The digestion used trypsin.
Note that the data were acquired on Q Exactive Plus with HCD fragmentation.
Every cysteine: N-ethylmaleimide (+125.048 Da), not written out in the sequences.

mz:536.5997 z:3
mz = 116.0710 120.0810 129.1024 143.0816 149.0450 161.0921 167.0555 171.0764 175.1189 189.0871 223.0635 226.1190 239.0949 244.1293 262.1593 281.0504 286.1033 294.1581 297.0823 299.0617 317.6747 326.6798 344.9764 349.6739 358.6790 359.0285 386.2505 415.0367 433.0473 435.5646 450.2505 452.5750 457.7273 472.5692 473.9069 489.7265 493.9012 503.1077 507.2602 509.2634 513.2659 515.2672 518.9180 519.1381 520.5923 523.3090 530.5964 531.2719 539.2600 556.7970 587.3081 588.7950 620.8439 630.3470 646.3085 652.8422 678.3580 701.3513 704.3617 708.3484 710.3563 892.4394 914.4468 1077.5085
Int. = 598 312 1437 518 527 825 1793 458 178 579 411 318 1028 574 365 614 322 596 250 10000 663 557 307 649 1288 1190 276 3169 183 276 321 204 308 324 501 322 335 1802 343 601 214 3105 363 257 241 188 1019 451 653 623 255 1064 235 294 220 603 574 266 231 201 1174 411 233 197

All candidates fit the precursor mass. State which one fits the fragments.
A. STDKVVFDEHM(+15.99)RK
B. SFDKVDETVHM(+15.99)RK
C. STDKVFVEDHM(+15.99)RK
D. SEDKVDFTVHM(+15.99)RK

Chosen: A (STDKVVFDEHM(+15.99)RK). A count of matched b and y ions gives 14 for A, 3 for B, 11 for C and 3 for D.

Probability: 99%
Peak identities:
* 120.0810 = imm F
* 129.1024 = y1-H2O
* 161.0921 = a2
* 171.0764 = b2-H2O
* 189.0871 = b2
* 262.1593 = y4-CH4SO++
* 286.1033 = b3-H2O
* 294.1581 = y4++
* 326.6798 = y5-CH4SO++
* 349.6739 = y5-H2O++
* 358.6790 = y5++
* 386.2505 = y3-CH4SO
* 435.5646 = y10+++
* 450.2505 = y3
* 457.7273 = y7-CH4SO++
* 473.9069 = y11+++
* 489.7265 = y7++
* 507.2602 = y8-CH4SO++
* 513.2659 = b5-H2O
* 515.2672 = parent-CH4SO+++
* 523.3090 = y4-CH4SO
* 530.5964 = parent-H2O+++
* 531.2719 = b5
* 539.2600 = y8++
* 556.7970 = y9-CH4SO++
* 587.3081 = y4
* 588.7950 = y9++
* 620.8439 = y10-CH4SO++
* 630.3470 = b6
* 652.8422 = y10++
* 678.3580 = y11-CH4SO++
* 701.3513 = y11-H2O++
* 710.3563 = y11++
* 892.4394 = b8
* 914.4468 = y7-CH4SO
* 1077.5085 = y8